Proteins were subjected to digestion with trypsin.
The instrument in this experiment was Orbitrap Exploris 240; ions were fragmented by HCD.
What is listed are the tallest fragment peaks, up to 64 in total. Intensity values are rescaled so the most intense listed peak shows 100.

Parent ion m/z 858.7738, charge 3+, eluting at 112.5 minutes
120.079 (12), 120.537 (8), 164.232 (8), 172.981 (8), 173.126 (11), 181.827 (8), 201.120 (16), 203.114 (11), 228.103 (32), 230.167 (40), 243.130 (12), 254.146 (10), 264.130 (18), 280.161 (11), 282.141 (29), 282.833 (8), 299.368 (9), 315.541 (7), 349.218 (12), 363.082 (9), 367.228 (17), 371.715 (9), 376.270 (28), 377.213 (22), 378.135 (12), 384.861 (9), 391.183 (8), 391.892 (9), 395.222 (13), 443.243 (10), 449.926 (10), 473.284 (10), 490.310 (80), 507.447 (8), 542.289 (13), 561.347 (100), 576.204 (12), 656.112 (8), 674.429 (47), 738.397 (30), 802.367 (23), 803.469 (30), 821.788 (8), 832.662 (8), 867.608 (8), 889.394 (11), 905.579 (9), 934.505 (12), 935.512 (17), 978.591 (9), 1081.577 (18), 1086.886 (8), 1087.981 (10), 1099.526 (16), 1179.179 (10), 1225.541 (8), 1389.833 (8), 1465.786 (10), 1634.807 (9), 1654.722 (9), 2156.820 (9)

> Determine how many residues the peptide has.
21 amino acid residues.

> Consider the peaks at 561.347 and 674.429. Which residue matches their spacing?
A difference of 113.082 is observed; it matches leucine or isoleucine (L/I), residue mass 113.084.

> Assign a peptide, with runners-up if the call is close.
- SLIEQC[Carbamidomethyl]SAPLPPSIFMELANK[TMT6plex] - 99%

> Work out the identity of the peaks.
mz,ion
376.270,y1
490.310,y2
561.347,y3
674.429,y4
803.469,y5
934.505,y6
1081.577,y7
738.397,y11(2+)
201.120,b2
443.243,b4
889.394,b8
1099.526,b10
473.284,y2-NH3
173.126,a2
243.130,internal-IE
264.130,internal-PPS-H2O
282.141,internal-PPS
395.222,internal-LPPS
542.289,internal-PPSIF
120.079,immonium F
230.167,tag ion

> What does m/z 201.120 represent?
Ion b2 is the peak at m/z 201.120: the first 2 residues (SL), charge 1+.

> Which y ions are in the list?
y1, y2, y3, y4, y5, y6, y7 and y11.

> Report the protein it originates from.
Farnesyl pyrophosphate synthase (Fdps, Q920E5), residues 327 to 347.